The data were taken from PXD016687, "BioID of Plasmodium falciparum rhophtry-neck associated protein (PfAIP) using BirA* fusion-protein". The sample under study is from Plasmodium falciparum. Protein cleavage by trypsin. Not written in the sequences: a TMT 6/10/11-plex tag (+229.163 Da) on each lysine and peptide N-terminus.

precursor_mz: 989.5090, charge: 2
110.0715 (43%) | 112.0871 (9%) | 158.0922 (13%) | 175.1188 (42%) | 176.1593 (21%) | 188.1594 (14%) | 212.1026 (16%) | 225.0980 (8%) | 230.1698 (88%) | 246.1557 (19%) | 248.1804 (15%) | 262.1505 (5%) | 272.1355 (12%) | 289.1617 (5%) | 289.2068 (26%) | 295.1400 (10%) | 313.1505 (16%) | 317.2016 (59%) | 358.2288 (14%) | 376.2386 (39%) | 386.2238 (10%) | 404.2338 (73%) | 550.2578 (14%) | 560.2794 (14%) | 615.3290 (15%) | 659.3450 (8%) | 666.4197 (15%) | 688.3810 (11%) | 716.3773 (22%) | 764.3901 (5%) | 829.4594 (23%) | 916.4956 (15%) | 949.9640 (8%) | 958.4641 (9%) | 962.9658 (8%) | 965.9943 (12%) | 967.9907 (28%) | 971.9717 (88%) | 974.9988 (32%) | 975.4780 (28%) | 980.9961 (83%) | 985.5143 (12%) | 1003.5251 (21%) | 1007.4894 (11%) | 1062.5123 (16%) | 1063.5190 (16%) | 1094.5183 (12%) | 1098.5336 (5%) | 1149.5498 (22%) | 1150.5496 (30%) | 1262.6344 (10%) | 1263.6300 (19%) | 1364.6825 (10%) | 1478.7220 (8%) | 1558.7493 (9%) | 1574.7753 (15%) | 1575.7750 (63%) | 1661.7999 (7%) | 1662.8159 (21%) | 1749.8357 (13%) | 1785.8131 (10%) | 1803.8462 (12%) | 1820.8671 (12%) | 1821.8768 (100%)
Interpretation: SSPNTLSSPNTLSSSNR
Estimated confidence: 99%
Modified residues: only the fixed ones
Calculated monoisotopic mass: 1976.9966 Da
Intensity explained: 55%
Cleavages seen: 11 of 16
Specificity: one end was not made by the enzyme
Residues the ladder does not order: P3-N4, P9-N10, T11-L12
Annotated peaks:
y1 175.1188
y2 289.1617
y5 550.2578
y7 764.3901
y9 975.4780
y10 1062.5123
y11 1149.5498
y12 1262.6344
y15 1574.7753
y16 1661.7999
b1 317.2016
b2 404.2338
b4 615.3290
b5 716.3773
b6 829.4594
b7 916.4956
b8 1003.5251
y1-NH3 158.0922
y2-NH3 272.1355
y9-NH3 958.4641
b2-H2O 386.2238
b8-H2O 985.5143
a1 289.2068
a2 376.2386
a5 688.3810
precursor-NH3++ 980.9961
internal PN 212.1026
internal PNT-H2O 295.1400
internal PNT 313.1505
imm(R-NH3) 112.0871
whole tag 230.1698
y10 13C 1063.5190
y11 13C 1150.5496